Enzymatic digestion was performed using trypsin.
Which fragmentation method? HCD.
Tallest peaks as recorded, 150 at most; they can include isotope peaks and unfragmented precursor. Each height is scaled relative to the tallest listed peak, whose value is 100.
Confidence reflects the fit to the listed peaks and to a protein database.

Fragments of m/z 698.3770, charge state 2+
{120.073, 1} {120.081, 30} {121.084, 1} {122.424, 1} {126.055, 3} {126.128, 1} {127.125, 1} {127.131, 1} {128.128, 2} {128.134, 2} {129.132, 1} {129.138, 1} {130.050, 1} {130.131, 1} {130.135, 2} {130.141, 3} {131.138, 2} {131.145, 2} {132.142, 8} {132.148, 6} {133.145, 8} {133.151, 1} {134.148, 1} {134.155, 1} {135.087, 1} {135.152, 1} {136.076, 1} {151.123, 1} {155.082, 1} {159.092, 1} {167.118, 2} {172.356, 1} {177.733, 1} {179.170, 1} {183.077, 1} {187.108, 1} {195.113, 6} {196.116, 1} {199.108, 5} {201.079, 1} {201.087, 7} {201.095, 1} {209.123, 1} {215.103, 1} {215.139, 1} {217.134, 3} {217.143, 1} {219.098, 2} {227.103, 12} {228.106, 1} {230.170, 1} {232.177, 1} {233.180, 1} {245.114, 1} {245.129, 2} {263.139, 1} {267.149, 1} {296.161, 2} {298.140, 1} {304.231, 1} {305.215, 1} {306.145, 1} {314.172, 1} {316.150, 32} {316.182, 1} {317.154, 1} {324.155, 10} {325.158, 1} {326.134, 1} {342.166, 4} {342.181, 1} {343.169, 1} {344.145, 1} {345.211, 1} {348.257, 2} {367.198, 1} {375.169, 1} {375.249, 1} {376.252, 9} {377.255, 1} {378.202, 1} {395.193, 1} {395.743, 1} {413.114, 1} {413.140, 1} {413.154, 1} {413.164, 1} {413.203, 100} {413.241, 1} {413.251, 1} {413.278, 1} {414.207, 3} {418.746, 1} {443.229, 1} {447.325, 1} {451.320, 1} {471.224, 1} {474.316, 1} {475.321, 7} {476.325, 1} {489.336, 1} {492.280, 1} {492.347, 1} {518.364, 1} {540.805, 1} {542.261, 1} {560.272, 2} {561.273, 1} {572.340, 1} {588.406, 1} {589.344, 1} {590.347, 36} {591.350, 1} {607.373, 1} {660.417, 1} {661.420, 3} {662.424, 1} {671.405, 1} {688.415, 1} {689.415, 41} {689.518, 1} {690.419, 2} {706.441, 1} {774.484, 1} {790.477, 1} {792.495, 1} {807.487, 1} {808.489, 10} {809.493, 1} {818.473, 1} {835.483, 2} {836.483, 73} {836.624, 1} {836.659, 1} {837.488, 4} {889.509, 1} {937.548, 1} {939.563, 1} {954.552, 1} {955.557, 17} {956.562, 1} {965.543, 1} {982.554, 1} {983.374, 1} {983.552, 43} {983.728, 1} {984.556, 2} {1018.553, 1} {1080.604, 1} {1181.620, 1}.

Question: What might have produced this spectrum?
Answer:
1) [+304.2071]-AVDVFFPPEA (99%)

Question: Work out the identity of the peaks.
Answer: 120.081: imm(F), 121.084: imm(F) iso1, 126.128: reporter ion, 127.125: reporter ion, 127.131: reporter ion, 128.128: reporter ion, 128.134: reporter ion, 129.132: reporter ion, 129.138: reporter ion, 130.131: reporter ion, 130.135: reporter ion, 130.141: reporter ion, 131.138: reporter ion, 131.145: reporter ion, 132.142: reporter ion, 132.148: reporter ion, 133.145: reporter ion, 133.151: reporter ion, 134.148: reporter ion, 134.155: reporter ion, 135.152: reporter ion, 167.118: int. PP-28, 187.108: int. VD-28, 195.113: int. PP, 196.116: int. PP iso1, 199.108: int. PE-28, 201.087: y2-18, 215.103: int. VD, 217.134: int. FP-28, 219.098: y2, 227.103: int. PE, 228.106: int. PE iso1, 245.129: int. FP, 298.140: y3-18, 305.215: tag ion, 306.145: int. PPE-18, 314.172: int. VDV, 316.150: y3, 317.154: y3 iso1, 324.155: int. PPE, 325.158: int. PPE iso1, 342.181: int. FPP, 348.257: a1, 376.252: b1, 377.255: b1 iso1, 395.193: y4-18, 413.203: y4, 447.325: a2, 471.224: int. FPPE, 475.321: b2, 476.325: b2 iso1, 542.261: y5-18, 560.272: y5, 561.273: y5 iso1, 572.340: b3-18, 590.347: b3, 591.350: b3 iso1, 661.420: a4, 662.424: a4 iso1, 671.405: b4-18, 689.415: b4, 690.419: b4 iso1, 808.489: a5, 809.493: a5 iso1, 818.473: b5-18, 836.483: b5, 837.488: b5 iso1, 955.557: a6, 956.562: a6 iso1, 965.543: b6-18, 983.552: b6, 984.556: b6 iso1, 1080.604: b7

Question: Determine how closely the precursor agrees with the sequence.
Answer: We calculate m/z 698.3776, so the error is -0.9 ppm.

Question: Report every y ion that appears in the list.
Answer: y2, y3, y4 and y5.

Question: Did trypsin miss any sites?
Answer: No missed sites.

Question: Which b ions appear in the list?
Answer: b1, b2, b3, b4, b5, b6 and b7.